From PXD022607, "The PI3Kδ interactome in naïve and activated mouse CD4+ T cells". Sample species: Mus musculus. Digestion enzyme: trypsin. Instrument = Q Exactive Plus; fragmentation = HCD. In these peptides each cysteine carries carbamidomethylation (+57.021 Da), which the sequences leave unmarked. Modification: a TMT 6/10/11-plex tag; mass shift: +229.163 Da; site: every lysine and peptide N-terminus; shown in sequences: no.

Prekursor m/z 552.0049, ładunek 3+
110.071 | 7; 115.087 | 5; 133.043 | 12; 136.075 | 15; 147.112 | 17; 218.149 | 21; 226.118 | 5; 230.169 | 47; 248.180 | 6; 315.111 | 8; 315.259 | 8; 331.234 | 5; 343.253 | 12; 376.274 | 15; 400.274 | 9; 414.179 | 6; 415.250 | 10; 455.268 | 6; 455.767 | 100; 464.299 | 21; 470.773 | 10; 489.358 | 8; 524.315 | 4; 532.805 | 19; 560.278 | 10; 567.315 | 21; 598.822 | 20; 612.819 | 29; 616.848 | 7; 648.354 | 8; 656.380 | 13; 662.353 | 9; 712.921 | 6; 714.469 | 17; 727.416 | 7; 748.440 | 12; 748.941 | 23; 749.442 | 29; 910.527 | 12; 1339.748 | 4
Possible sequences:
1. LGPTEGRPQLK, confident
Chemical formula: C68[13C]8H130N18[15N]2O20
Monoisotopic mass: 1652.9979 Da
Precursor error: -3.1 ppm
Explained intensity: 27%
Backbone bonds with an ion: 6 of 10
Source protein: Small ribosomal subunit protein uS12m (Mrps12, O35680)
Organism: Mus musculus
Order not fixed by the main ion series: P3-E5, G6-R7, P8-Q9
Fragment matches: 230.169 [whole tag], 315.259 [a1+], 343.253 [b1+], 376.274 [y1+], 400.274 [b2+], 464.299 [y6++], 470.773 [b7++], 489.358 [y2+], 656.380 [y10++], 714.469 [y4+], 727.416 [b5+]